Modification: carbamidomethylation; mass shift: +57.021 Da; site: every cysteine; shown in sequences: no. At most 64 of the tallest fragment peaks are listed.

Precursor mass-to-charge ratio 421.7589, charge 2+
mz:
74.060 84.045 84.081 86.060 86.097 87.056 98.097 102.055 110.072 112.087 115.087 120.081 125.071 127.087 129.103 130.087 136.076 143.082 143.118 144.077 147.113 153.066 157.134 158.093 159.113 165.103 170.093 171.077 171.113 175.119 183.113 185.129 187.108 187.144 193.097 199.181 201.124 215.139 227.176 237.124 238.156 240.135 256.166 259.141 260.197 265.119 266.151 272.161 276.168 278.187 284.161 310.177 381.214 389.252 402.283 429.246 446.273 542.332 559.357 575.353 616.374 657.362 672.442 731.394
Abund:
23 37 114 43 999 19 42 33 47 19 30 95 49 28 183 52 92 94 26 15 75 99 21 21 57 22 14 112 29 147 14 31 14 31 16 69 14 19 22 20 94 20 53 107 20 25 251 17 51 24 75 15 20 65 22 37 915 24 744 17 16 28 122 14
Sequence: (ac)-GAILIGRT
Probability: 0.98
Competing matches: none close
Formula: C37H67N11O11
Precursor mass error: +1.3 ppm
Neutral mass: 841.503 Da
Stretches of unproven order: G1-A2, I5-G6, R7-T8
Identified fragments:
276.17	y2 +RT
446.27	y4 +IG
559.36	y5 +L
672.44	y6 +I
171.08	b2 +(ac)-GA
284.16	b3 +I
102.06	y1-H2O
259.14	y2-NH3
429.25	y4-NH3
542.33	y5-NH3
153.07	b2-H2O
266.15	b3-H2O
143.08	a2
256.17	a3
143.12	IG-CO internal
157.13	AI-CO internal
171.11	IG internal
185.13	AI internal
199.18	IL-CO internal
227.18	IL internal
74.06	imm. T
86.10	imm. L/I
112.09	imm. R-NH3

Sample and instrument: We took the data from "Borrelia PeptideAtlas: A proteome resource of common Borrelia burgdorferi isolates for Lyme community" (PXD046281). The analysed material came from Borreliella burgdorferi. Sample conditions: run type: fraction series; strain: B31-5A4; extract: total proteome, high pH reversed-phase fractionation; fraction: fraction 9.